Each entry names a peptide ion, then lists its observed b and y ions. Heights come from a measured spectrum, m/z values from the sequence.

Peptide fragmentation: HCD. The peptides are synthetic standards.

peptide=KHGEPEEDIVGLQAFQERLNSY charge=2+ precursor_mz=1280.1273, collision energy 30
266.161 528 b2
323.183 86 b3
452.225 999 b4
652.341 157 y5
678.321 112 b6
781.384 74 y6
807.363 176 b7
909.442 126 y7
922.390 413 b8
1032.511 58 b18(2+)
1035.474 198 b9
1054.518 100 y18(2+)
1056.511 143 y8
1089.053 78 b19(2+)
1127.548 186 y9
1134.543 337 b10
1146.074 109 b20(2+)
1147.550 72 y20(2+)
1189.590 44 b21(2+)
1191.564 26 b11
1216.080 872 y21(2+)
1255.607 146 y10
1304.648 91 b12
1368.691 51 y11
1425.712 202 y12
1524.781 33 y13

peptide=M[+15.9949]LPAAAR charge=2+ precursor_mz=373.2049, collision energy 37
175.119 752 y1
243.145 125 y5(2+)
246.156 34 y2
317.193 121 y3
388.230 294 y4
485.283 999 y5

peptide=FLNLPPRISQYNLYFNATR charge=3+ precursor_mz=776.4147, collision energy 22
175.119 10 y1
261.160 120 b2
276.167 8 y2
347.204 11 y3
375.203 324 b3
386.193 11 y6(2+)
442.735 5 y7(2+)
488.287 111 b4
499.756 5 y8(2+)
581.288 10 y9(2+)
583.838 13 b10(2+)
585.340 7 b5
608.315 95 y5
665.369 21 b11(2+)
722.391 67 b12(2+)
745.375 7 y12(2+)
771.378 178 y6
778.933 70 b13(2+)
860.464 19 b14(2+)
871.952 41 y14(2+)
884.462 46 y7
920.479 999 y15(2+)
951.577 6 b8
977.021 115 y16(2+)
998.505 38 y8
1026.539 25 b17(2+)
1034.042 400 y17(2+)
1090.584 18 y18(2+)
1161.569 16 y9
1166.668 13 b10
1329.731 6 b11

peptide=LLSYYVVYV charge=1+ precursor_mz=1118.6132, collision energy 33
227.175 914 b2
281.150 544 y2
314.207 999 b3
477.271 351 b4
640.334 457 b5
739.403 244 b6

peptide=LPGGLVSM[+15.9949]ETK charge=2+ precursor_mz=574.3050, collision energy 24
147.113 45 y1
211.144 84 b2
248.160 57 y2
268.166 27 b3
325.187 36 b4
438.271 37 b5
517.763 999 y10(2+)
537.340 29 b6
611.271 65 y5
710.339 75 y6
823.423 27 y7
880.444 32 y8
900.450 35 b9
937.466 173 y9
1001.497 23 b10
1034.519 51 y10

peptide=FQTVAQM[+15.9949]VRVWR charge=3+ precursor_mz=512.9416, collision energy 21
276.134 250 b2
377.182 36 b3
495.769 22 y7(2+)
531.287 134 y8(2+)
580.821 152 y9(2+)
631.345 999 y10(2+)
695.375 43 y11(2+)

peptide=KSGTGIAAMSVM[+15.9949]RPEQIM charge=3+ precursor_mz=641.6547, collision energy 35
137.081 45 b3(2+)
150.058 999 y1
263.142 227 y2
431.225 60 b5
544.309 187 b6
615.346 251 b7
653.834 131 b13(2+)
686.383 357 b8
766.882 312 b15(2+)
773.397 147 y6
817.424 162 b9
830.911 592 b16(2+)
887.453 146 b17(2+)
904.456 186 b10
1003.524 150 b11